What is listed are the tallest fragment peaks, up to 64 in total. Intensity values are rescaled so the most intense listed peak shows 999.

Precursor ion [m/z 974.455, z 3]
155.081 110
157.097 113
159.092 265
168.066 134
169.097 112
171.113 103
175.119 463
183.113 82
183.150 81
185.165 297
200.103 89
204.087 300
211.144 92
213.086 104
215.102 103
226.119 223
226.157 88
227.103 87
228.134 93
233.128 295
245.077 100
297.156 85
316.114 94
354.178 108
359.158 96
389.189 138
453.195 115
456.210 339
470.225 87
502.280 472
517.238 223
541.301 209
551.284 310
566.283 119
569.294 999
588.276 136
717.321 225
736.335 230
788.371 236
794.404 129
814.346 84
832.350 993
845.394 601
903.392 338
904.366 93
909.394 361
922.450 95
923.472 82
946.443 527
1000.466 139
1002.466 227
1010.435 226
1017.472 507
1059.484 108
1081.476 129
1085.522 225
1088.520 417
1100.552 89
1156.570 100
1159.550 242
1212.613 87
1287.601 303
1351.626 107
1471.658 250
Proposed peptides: {"VGDSPIPGAGAYAEDAVGAAAATGNGDIMM[Oxidation]R": "50%", "VGDSPIPGAGAYAEDAVGAAAATGNGDIM[Oxidation]MR": "45%"}
Too few site-determining ions to place the modification firmly.
Observed mass: 2920.343 Da
Peaks accounted for (best match):
157.097 b2
175.119 y1
200.103 internal-AGA
226.119 internal-PGA
227.103 y3²⁺
228.134 internal-AVG
316.114 internal-AED
354.178 internal-PGAGA
359.158 b4
453.195 y3
456.210 b5
502.280 y4-CH4SO
517.238 internal-PGAGAY
541.301 a6
551.284 b6-H2O
566.283 y4
569.294 b6
717.321 y15-NH3²⁺
788.371 y7-CH4SO
794.404 b9
845.394 y8-CH4SO
909.394 y8
922.450 b11
946.443 y9-CH4SO
1000.466 y20²⁺
1010.435 y9
1017.472 y10-CH4SO
1081.476 y10
1085.522 b12
1088.520 y11-CH4SO
1156.570 b13
1159.550 y12-CH4SO
1351.626 y14
1471.658 b16

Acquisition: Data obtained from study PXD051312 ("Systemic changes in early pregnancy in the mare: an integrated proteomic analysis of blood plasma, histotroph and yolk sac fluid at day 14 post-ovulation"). Organism of origin: Equus caballus. The study examines systemic proteome changes in early equine pregnancy by comparing blood plasma from pregnant and non-pregnant Thoroughbred mares at day 14 after ovulation. Plasma results were aligned with proteomes of uterine fluid (histotroph) and conceptus yolk sac fluid from 14-day pregnant mares. Digestion enzyme: trypsin. The method of fragmentation was HCD.